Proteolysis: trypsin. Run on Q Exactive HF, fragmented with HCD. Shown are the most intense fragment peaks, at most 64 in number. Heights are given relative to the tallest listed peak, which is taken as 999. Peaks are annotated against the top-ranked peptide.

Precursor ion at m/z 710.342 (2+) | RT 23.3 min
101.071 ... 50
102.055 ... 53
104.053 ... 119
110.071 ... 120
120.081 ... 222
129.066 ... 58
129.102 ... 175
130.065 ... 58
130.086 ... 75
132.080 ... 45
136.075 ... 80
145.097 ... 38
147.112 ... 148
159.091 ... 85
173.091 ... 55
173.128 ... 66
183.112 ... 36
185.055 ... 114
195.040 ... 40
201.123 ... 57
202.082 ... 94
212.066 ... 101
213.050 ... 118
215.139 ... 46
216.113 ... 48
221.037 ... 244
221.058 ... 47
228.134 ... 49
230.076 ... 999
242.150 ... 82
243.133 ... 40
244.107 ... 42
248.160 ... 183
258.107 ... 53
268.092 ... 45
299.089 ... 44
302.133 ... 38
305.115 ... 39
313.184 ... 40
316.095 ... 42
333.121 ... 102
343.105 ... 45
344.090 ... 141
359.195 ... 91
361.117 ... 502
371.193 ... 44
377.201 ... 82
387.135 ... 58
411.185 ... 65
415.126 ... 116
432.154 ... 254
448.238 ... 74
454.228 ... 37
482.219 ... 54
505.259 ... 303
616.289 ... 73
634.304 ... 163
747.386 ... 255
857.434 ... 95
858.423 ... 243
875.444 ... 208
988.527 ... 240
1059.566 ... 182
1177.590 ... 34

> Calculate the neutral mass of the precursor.
Mass (neutral) 1418.669 Da, computed as (m/z − 1.00728) × 2.

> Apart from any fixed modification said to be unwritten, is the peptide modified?
The answer is no.

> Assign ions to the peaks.
b2	230.076
b3	361.117
y5	505.259
y7	747.386
b4	432.154
y8-NH3	858.423
y9	988.527
y8	875.444
y2	248.160
y10	1059.566
y1-H2O	129.102
y6	634.304
y1	147.112
b3-NH3	344.090
imm(M)	104.053
b2-NH3	213.050
b4-NH3	415.126
a3	333.121
b2-H2O	212.066
y8-H2O	857.434
a2	202.082
y3-H2O	359.195
internal IQ	242.150
y3	377.201
y1-NH3	130.086
y4	448.238
y6-H2O	616.289
internal GA	129.066
internal EGA	258.107
imm(E)	102.055
imm(Q)	101.071
internal LE-CO	215.139
b3-H2O	343.105
internal QLE	371.193
internal AIQ	313.184
internal LE	243.133
internal AET	302.133

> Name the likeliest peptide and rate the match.
- DNMAIQLEGAETK (99%)

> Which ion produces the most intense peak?
m/z 230.076 is identified as b2, representing the first 2 residues (DN), charge 1+.